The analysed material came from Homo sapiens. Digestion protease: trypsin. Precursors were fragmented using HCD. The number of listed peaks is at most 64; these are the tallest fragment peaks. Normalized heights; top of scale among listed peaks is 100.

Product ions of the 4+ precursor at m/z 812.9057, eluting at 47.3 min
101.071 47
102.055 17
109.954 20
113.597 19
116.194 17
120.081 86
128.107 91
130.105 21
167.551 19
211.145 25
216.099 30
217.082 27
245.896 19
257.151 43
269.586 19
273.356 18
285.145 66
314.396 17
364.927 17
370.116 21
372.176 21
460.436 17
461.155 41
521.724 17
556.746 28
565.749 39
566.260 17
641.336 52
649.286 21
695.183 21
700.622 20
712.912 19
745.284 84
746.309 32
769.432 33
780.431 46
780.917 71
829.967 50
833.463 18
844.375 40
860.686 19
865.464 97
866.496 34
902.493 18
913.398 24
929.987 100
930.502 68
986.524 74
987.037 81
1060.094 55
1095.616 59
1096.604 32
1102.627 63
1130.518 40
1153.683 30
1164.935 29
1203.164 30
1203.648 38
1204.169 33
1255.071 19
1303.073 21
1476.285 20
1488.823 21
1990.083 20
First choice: [Acetyl]-LESEEDVSQAFLEAVAEEKPHVKPYFSK
Certainty: good, 90%
Alternatives: none in contention
Modifications: acetylation on the N-terminus | Matched intensity: 35% | Bonds covered: 8 of 27 | Protein match: Myosin light chain kinase, smooth muscle (MYLK, Q15746) | Residues: 1786-1813 | Measured neutral mass: 3247.594 Da
Peak annotations: 641.34 y5+, 769.43 y6+, 257.15 y6+++, 865.46 y15++, 929.99 y16++, 986.52 y17++, 285.15 b2+, 372.18 b3+, 745.28 b6+, 128.11 a1+, 101.07 imm(Q), 102.06 imm(E), 120.08 imm(F)